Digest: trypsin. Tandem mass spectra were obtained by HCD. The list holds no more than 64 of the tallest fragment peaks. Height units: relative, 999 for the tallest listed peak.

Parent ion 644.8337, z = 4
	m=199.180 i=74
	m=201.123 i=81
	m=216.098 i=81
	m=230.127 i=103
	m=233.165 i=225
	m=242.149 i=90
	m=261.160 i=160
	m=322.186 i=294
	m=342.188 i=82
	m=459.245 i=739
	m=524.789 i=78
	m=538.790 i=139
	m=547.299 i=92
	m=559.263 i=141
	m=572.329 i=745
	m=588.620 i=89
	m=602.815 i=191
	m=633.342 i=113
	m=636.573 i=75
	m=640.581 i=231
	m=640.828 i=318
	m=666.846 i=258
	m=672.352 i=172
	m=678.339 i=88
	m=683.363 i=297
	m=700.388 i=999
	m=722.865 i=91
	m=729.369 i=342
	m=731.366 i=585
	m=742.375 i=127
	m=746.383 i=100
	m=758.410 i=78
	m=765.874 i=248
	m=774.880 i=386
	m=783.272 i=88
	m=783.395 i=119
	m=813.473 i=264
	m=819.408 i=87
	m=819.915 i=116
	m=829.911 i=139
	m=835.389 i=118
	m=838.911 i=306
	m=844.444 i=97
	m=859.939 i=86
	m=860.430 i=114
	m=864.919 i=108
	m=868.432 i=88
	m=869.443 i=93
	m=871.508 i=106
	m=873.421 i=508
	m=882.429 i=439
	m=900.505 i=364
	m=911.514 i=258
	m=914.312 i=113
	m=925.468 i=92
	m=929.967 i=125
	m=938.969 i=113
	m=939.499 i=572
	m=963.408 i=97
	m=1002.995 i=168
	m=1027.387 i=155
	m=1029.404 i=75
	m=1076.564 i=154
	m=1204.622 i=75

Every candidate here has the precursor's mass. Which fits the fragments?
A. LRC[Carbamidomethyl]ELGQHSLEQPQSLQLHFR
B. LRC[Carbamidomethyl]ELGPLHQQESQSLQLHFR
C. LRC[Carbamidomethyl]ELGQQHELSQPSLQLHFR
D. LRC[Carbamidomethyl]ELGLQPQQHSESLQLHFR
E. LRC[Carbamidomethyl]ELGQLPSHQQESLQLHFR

B
Number of matched b and y ions: 16 for A, 24 for B, 15 for C, 15 for D and 15 for E.

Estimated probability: 0.99
Fragment assignments:
y5	700.388
y4	572.329
y3	459.245
b12++	731.366
b8	939.499
b15-H2O++	873.421
b15++	882.429
b13++	774.880
y7	900.505
b6	729.369
prec-NH3++++ iso1	640.828
b14++	838.911
y5-NH3	683.363
y2	322.186
y6	813.473
b11++	666.846
a8	911.514
b13-H2O++	765.874
prec-NH3++++	640.581
b10++	602.815
b5	672.352
b17++	1002.995
b9	1076.564
b4	559.263
b9++	538.790
b14-H2O++	829.911
b16-H2O++	929.967
y13++ iso1	819.915
b16++	938.969
y3++	230.127
LQ internal	242.149
b15+++	588.620
y11-NH3++	678.339
y13++	819.408
y5-NH3++	342.188
SL internal	201.123
SQ internal	216.098
b10	1204.622